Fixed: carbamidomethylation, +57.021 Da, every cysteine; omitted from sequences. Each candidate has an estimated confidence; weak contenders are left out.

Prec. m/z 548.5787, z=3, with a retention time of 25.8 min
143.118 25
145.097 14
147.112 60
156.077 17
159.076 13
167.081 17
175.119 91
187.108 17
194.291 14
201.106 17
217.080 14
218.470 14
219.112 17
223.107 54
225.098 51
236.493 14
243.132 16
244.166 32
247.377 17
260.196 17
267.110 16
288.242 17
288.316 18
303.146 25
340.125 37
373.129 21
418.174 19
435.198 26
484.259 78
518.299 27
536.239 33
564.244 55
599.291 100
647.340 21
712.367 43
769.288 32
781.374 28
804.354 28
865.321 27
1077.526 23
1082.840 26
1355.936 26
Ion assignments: 175.119 (y1); 225.098 (b2); 340.125 (b3); 484.259 (y4); 599.291 (y5); 712.367 (y6); 769.288 (b7)
Top candidate: SHDPMSNYLDATHR
How sure: 99%
Chemical formula: C68H102N22O24S; Explained intensity: 34%; Measured neutral mass: 1642.714 Da; Stretches of unproven order: S1-H2, P4-N7, A11-H13

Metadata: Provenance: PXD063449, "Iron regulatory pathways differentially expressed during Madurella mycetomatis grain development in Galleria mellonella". The sample originates from Madurella mycetomatis. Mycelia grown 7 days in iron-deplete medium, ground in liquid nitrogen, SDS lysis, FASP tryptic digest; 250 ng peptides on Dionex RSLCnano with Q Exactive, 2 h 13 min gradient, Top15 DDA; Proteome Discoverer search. Recorded for this sample: strain: MM55; material: mycelia; treatment: iron limitation; time: 7 days; medium: iron-deplete yeast nitrogen base with glucose and glutamine, pH 6.5; extract: SDS lysate, FASP tryptic digest. The protease here was trypsin. Instrument used: Q Exactive. Fragmentation used: HCD.